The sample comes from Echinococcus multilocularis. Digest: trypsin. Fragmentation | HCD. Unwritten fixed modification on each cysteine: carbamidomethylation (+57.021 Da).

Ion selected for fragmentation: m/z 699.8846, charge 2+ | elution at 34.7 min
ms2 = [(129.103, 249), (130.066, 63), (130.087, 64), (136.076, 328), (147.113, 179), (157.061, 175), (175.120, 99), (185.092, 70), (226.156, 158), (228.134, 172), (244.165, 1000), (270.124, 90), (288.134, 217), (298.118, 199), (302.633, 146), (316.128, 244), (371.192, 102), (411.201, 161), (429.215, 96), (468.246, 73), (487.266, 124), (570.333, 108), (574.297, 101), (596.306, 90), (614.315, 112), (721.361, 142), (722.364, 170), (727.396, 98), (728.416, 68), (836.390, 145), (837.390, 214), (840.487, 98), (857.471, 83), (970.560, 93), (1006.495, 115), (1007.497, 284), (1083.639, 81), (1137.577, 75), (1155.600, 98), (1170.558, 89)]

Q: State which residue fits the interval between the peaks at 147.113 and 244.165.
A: The spacing of 97.052 matches proline (P), whose residue mass is 97.053.

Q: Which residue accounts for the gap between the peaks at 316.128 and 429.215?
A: The match is leucine or isoleucine (L/I): gap 113.087, residue mass 113.084.

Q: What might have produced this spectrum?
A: EWLLEQLKDPK
Estimated confidence: secure, 99%

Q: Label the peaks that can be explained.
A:
ion	m/z
y1-H2O+	129.103
y1-NH3+	130.087
y1+	147.113
y2-H2O+	226.156
y2+	244.165
a2+	288.134
b2-H2O+	298.118
b2+	316.128
internal-LEQ	371.192
b3-H2O+	411.201
b3+	429.215
y7+	857.471
y8+	970.560
y9+	1083.639
b9+	1155.600
Likely co-fragmented peptide: GGIYGLDFSPSGAR, 2+, precursor 698.85. Ions: y1+ 175.120, b3+ 228.134, y6+ 574.297, y7+ 721.361, y8+ 836.390, y10+ 1006.495